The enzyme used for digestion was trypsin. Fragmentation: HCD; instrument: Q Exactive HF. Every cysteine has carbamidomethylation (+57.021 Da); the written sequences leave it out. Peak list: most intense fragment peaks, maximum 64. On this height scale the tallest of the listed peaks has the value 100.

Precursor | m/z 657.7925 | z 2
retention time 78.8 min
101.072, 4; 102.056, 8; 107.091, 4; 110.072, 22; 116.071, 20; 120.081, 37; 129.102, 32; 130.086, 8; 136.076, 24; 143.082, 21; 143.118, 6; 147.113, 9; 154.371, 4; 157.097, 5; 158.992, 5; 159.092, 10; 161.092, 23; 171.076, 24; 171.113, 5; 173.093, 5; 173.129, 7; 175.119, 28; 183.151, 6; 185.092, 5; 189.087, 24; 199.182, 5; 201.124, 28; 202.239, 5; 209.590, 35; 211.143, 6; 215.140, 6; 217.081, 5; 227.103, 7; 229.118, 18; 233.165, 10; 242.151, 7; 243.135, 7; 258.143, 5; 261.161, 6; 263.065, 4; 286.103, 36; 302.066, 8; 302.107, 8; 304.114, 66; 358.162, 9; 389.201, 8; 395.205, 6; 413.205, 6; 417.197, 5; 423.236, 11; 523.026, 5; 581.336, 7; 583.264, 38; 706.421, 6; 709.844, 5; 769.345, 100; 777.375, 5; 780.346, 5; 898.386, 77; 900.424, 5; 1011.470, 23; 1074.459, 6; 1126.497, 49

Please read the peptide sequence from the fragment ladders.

In neutral form, the 2+ precursor at m/z 657.7925 has a mass of 1313.570 Da.

y ladder (C-terminus first), start = water + proton (19.018):
y1 175.119: +156.101 = R
y3 423.236: +248.117 = tentatively F + T, order unknown
y4 583.264: +160.028 = C(+57.02)
y5 769.345: +186.081 = W
y6 898.386: +129.041 = E
y7 1011.470: +113.084 = L/I
y8 1126.497: +115.027 = D
Interval from the last y ion to the full peptide (MH+): 188.08 = tentatively G + M, or S + T, order unknown

The b-ion series, read from the N-terminus, with a start of 1.007 (one proton):
b2 189.087: +188.080 = tentatively G + M, or S + T, order unknown
b3 304.114: +115.027 = D
b4 417.197: +113.083 = L/I

Sequence with mass gaps: [188.080 Da]DLEWC[248.117 Da]R. Read L as L or I.

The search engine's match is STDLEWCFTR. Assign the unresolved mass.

Gap 188.080 -> ST (188.080)
Gap 248.117 -> FT (248.116)
The peptide's calculated mass is 1313.571 Da.

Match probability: 0.99
Interpreted peaks: imm. E 102.056, imm. F 120.081, imm. W 159.092, a2 161.092, b2-H2O 171.076, y1 175.119, b2 189.087, int(DL-CO) 201.124, int(LE-CO) 215.140, int(TD) 217.081, int(DL) 229.118, int(LE) 243.135, b3-H2O 286.103, b3 304.114, int(DLE) 358.162, a4 389.201, b4 417.197, y3 423.236, y4 583.264, y5 769.345, y6 898.386, y7 1011.470, y8 1126.497